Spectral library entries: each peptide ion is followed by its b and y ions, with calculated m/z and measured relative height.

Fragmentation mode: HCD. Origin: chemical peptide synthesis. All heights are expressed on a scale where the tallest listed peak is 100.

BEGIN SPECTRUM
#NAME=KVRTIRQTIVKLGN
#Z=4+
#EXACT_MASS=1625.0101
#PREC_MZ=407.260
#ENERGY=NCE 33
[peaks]
[133.061] 63 = y1+,
[190.082] 19 = y2+,
[200.139] 2 = b5+++,
[228.171] 19 = b2+,
[303.166] 15 = y3+,
[328.542] 6 = b8+++,
[431.261] 56 = y4+,
[441.785] 4 = b7++,
[466.956] 6 = y12+++,
[479.652] 10 = b12+++,
[492.309] 21 = b8++,
[498.659] 10 = b13+++,
[499.979] 100 = y13+++,
[514.814] 4 = y9++,
[530.330] 44 = y5+,
[548.851] 15 = b9++,
[598.385] 75 = b10++,
[662.433] 15 = b11++
END SPECTRUM

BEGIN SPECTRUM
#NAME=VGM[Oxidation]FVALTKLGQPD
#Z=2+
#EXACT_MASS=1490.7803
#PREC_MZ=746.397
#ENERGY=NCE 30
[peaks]
[134.045] 2 = y1+,
[157.097] 3 = b2+,
[231.098] 100 = y2+,
[304.133] 35 = b3+,
[451.201] 27 = b4+,
[529.262] 1 = y5+,
[550.269] 12 = b5+,
[621.307] 9 = b6+,
[657.357] 13 = y6+,
[734.391] 5 = b7+,
[758.404] 22 = y7+,
[835.438] 2 = b8+,
[871.488] 21 = y8+,
[942.525] 45 = y9+,
[963.533] 2 = b9+,
[1041.594] 15 = y10+,
[1076.617] 4 = b10+,
[1133.639] 3 = b11+,
[1188.662] 9 = y11+,
[1261.697] 12 = b12+
END SPECTRUM

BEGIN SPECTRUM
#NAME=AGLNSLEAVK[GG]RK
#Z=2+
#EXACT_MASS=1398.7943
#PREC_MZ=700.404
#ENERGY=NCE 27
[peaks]
[147.113] 16 = y1+,
[242.150] 19 = b3+,
[303.214] 15 = y2+,
[356.193] 13 = b4+,
[443.225] 16 = b5+,
[479.296] 6 = y7++,
[522.812] 18 = y8++,
[545.352] 39 = y3+,
[556.309] 7 = b6+,
[579.833] 74 = y9++,
[627.352] 20 = b11++,
[636.375] 36 = y10++,
[644.420] 23 = y4+,
[664.886] 25 = y11++,
[685.352] 8 = b7+,
[715.457] 64 = y5+,
[756.389] 7 = b8+,
[844.500] 100 = y6+,
[957.584] 46 = y7+,
[1044.616] 56 = y8+,
[1097.595] 6 = b10+,
[1158.659] 25 = y9+
END SPECTRUM

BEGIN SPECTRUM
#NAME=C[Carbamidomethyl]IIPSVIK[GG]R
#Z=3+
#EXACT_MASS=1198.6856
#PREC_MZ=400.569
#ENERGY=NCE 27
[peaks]
[175.119] 15 = y1+,
[265.674] 15 = y3++,
[274.122] 54 = b2+,
[315.208] 4 = y4++,
[387.206] 57 = b3+,
[407.251] 34 = y6++,
[417.257] 61 = y2+,
[463.793] 4 = y7++,
[484.259] 6 = b4+,
[530.341] 100 = y3+,
[571.291] 17 = b5+,
[629.409] 17 = y4+,
[670.359] 7 = b6+,
[716.441] 16 = y5+,
[813.494] 5 = y6+
END SPECTRUM

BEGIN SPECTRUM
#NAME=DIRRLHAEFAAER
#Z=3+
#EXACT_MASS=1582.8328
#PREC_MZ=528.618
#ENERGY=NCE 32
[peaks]
[175.119] 100 = y1+,
[229.118] 7 = b2+,
[396.235] 7 = b6++,
[446.236] 10 = y4+,
[465.725] 7 = y8++,
[496.275] 14 = b8++,
[593.304] 21 = y5+,
[605.328] 21 = b10++,
[640.847] 28 = b11++,
[705.368] 34 = b12++,
[722.347] 17 = y6+,
[793.384] 21 = y7+,
[930.443] 7 = y8+
END SPECTRUM

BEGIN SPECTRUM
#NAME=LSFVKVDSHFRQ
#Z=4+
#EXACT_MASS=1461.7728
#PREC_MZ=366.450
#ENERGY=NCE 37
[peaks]
[147.076] 8 = y1+,
[201.123] 5 = b2+,
[294.156] 33 = y4++,
[303.178] 18 = y2+,
[337.672] 21 = y5++,
[395.186] 17 = y6++,
[444.720] 18 = y7++,
[450.246] 76 = y3+,
[508.767] 27 = y8++,
[587.305] 29 = y4+,
[674.337] 84 = y5+,
[675.352] 27 = y11++,
[789.364] 100 = y6+,
[888.432] 83 = y7+,
[1016.527] 9 = y8+
END SPECTRUM

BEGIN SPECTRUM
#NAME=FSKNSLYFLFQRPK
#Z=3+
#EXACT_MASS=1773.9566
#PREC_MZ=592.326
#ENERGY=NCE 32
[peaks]
[147.113] 12 = y1+,
[235.108] 4 = b2+,
[244.166] 8 = y2+,
[338.200] 15 = y5++,
[363.203] 3 = b3+,
[394.742] 12 = y6++,
[400.267] 9 = y3+,
[420.716] 4 = b7++,
[468.277] 11 = y7++,
[528.325] 38 = y4+,
[549.808] 5 = y8++,
[564.278] 8 = b5+,
[649.866] 8 = y10++,
[675.394] 100 = y5+,
[677.362] 20 = b6+,
[706.888] 16 = y11++,
[770.935] 15 = y12++,
[788.478] 56 = y6+,
[814.451] 11 = y13++,
[840.425] 29 = b7+,
[935.546] 37 = y7+,
[987.493] 11 = b8+,
[1098.609] 14 = y8+,
[1100.578] 3 = b9+,
[1211.693] 2 = y9+,
[1412.769] 2 = y11+
END SPECTRUM